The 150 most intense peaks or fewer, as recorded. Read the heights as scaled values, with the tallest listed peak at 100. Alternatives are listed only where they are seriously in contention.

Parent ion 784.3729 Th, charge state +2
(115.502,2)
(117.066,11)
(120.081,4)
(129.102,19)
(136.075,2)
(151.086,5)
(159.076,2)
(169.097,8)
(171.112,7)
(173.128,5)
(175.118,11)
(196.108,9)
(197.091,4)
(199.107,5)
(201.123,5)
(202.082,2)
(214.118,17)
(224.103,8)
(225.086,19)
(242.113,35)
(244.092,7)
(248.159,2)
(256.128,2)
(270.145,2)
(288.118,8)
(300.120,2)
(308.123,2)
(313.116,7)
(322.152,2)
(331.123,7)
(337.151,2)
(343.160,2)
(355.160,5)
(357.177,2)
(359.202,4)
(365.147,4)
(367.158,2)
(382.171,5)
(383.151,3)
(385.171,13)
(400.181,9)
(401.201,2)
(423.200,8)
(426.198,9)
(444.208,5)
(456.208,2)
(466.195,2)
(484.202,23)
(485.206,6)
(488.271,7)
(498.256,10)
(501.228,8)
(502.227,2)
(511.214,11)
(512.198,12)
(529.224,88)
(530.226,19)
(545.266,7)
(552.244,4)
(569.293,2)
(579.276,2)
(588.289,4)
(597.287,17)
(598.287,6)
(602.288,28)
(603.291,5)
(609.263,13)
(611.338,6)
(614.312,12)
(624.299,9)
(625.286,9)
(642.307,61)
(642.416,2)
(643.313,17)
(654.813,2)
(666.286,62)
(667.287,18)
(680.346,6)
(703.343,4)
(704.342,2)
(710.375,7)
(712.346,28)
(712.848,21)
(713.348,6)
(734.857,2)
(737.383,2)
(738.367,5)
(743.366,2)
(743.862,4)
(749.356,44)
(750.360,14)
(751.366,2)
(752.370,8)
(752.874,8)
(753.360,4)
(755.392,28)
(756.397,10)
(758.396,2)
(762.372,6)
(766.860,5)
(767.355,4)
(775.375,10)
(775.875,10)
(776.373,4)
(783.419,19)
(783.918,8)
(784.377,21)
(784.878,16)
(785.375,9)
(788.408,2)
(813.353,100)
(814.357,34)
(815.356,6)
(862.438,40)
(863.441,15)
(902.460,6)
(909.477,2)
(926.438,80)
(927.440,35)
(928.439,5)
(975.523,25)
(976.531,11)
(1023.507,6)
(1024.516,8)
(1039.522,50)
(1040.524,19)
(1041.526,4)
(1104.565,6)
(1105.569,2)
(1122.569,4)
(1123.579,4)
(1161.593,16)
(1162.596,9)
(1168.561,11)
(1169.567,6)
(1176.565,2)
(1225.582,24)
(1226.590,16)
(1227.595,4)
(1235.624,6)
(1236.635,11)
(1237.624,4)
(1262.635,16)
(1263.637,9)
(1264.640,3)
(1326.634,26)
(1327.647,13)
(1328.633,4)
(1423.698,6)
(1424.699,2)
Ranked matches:
  (cam)-SPTGEIIFGGETM(ox)R (weak, 45%)
Measured neutral mass: 1566.731 Da
Fragment annotation: [(813.353, "y7"), (529.224, "b5"), (926.438, "y8"), (666.286, "y6"), (642.307, "b6"), (1039.522, "y9"), (749.356, "y7-CH4SO"), (862.438, "y8-CH4SO"), (927.440, "y8 13C"), (242.113, "b2"), (814.357, "y7 13C"), (755.392, "b7"), (602.288, "y6-CH4SO"), (712.346, "y13^2"), (1326.634, "y12"), (975.523, "y9-CH4SO"), (1225.582, "y11"), (784.377, "p^2"), (712.848, "y13^2 13C"), (1040.524, "y9 13C"), (530.226, "b5 13C"), (667.287, "y6 13C"), (643.313, "b6 13C"), (214.118, "a2"), (1161.593, "y11-CH4SO"), (784.878, "p^2 13C"), (1262.635, "y12-CH4SO"), (1226.590, "y11 13C"), (863.441, "y8-CH4SO 13C"), (750.360, "y7-CH4SO 13C"), (1327.647, "y12 13C"), (609.263, "y5"), (385.171, "internal-PTGE"), (614.312, "a6"), (117.066, "a1"), (1168.561, "y10"), (511.214, "b5-H2O"), (976.531, "y9-CH4SO 13C"), (175.118, "y1"), (775.375, "p-H2O^2"), (756.397, "b7 13C"), (498.256, "internal-PTGEI"), (775.875, "p-H2O^2 13C"), (1263.637, "y12-CH4SO 13C"), (1162.596, "y11-CH4SO 13C"), (785.375, "p^2 13C2"), (400.181, "b4"), (624.299, "b6-H2O"), (423.200, "y3"), (501.228, "a5"), (752.874, "p-CH4SO^2 13C"), (288.118, "internal-TGE"), (752.370, "p-CH4SO^2"), (224.103, "b2-H2O"), (545.266, "y5-CH4SO"), (171.112, "internal-PT-CO"), (244.092, "internal-GGE"), (680.346, "y13-CH4SO^2"), (713.348, "y13^2 13C2"), (1169.567, "y10 13C"), (815.356, "y7 13C2"), (1423.698, "y13"), (1104.565, "y10-CH4SO"), (611.338, "internal-PTGEII"), (902.460, "b8"), (382.171, "b4-H2O"), (928.439, "y8 13C2"), (199.107, "internal-PT"), (603.291, "y6-CH4SO 13C"), (1041.526, "y9 13C2"), (1227.595, "y11 13C2"), (120.081, "immonium F"), (776.373, "p-H2O^2 13C2"), (552.244, "y4"), (703.343, "y13-H2O^2"), (359.202, "y3-CH4SO"), (1264.640, "y12-CH4SO 13C2"), (401.201, "internal-TGEI"), (654.813, "y12-H2O^2"), (322.152, "y2"), (737.383, "b7-H2O"), (159.076, "internal-TG"), (1105.569, "y10-CH4SO 13C"), (343.160, "b3"), (1424.699, "y13 13C"), (256.128, "internal-PTG"), (502.227, "a5 13C"), (751.366, "y7-CH4SO 13C2")]

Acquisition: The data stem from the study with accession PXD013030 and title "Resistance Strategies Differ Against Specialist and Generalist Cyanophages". Experimental condition: organism: Synechococcus; treatment: cyanophage infection. Digestion of the proteins employed trypsin. Tandem mass spectra were obtained on Q Exactive by means of HCD fragmentation.